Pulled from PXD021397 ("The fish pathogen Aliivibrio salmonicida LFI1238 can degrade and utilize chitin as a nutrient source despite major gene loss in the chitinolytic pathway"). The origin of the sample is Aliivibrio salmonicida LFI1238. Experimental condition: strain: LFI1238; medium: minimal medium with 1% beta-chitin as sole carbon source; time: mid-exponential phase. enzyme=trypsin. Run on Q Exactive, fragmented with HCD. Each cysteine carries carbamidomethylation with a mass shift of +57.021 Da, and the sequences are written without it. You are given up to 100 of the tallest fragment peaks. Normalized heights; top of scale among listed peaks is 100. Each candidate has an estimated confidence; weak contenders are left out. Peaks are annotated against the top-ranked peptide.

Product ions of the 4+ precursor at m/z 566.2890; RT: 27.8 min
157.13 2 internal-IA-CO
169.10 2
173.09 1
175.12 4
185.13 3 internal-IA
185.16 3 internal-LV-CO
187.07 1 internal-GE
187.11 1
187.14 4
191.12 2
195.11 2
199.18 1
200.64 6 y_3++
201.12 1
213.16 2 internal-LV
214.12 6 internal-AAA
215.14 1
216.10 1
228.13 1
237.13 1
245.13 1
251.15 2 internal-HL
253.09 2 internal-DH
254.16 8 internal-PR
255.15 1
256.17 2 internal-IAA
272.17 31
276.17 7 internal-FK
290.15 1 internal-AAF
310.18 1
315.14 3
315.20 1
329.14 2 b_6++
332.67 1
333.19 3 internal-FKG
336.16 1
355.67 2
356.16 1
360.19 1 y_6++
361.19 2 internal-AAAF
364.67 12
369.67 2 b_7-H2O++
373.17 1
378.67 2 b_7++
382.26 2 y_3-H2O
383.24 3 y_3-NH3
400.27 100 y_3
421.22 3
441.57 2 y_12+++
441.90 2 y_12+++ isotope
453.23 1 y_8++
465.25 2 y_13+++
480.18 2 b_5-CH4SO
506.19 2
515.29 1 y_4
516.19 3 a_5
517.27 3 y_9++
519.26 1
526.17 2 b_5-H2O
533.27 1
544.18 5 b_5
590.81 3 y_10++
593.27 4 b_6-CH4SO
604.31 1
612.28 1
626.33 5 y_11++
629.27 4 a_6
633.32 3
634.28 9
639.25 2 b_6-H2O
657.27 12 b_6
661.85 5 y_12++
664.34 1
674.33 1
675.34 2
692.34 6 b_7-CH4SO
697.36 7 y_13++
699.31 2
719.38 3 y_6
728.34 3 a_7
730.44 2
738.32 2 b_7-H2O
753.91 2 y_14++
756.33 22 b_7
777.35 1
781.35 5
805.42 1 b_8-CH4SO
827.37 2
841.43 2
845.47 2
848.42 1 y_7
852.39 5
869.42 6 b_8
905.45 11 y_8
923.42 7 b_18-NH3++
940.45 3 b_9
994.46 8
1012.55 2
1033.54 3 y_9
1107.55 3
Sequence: GSM(ox)DHLVIAAAFKGEGFDPRK
Match confidence: near certain
Alternative assignments: none
Modified residues: oxidation on M3
Monoisotopic mass: 2261.1263 Da
Error: +0.3 ppm
Intensity explained: 68%
Bonds covered: 13 of 20
Measured neutral mass: 2261.127 Da